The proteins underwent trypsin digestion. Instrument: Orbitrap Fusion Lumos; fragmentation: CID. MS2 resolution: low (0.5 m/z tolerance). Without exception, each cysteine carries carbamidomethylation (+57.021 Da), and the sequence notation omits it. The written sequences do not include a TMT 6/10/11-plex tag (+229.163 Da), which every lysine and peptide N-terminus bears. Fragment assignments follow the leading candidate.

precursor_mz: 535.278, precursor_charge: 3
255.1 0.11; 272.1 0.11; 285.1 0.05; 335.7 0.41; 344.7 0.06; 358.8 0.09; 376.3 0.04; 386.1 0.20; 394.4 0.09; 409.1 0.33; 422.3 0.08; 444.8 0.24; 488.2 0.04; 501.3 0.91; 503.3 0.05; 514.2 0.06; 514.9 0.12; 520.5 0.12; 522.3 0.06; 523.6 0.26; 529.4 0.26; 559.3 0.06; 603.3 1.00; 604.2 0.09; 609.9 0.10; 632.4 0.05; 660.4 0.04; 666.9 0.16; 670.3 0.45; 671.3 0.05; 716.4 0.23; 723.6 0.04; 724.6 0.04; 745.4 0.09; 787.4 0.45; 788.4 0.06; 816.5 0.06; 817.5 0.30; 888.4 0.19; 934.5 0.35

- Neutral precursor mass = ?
  First m/z − 1.00728, then × 3: 1602.812 Da.

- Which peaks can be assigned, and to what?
  272.1: y2, 386.1: y3, 670.3: y5, 335.7: y5^2+, 817.5: y6, 409.1: y6^2+, 888.4: y7, 444.8: y7^2+, 501.3: y8^2+, 488.2: b3, 603.3: b4, 716.4: b5, 358.8: b5^2+, 787.4: b6, 394.4: b6^2+, 934.5: b7, 609.9: b9^2+, 666.9: b10^2+, 255.1: y2-17, 529.4: p-18^3+, 604.2: b4 13C, 671.3: y5 13C, 788.4: b6 13C

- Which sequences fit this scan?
  SGNDIAFHFNPR
Est. probability: 99%

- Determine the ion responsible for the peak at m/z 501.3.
  m/z 501.3 is labelled y8^2+, which refers to the last 8 residues (IAFHFNPR), charge 2+.

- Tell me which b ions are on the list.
  b3, b4, b5, b6, b7, b9 and b10.

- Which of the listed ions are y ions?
  y2, y3, y5, y6, y7 and y8.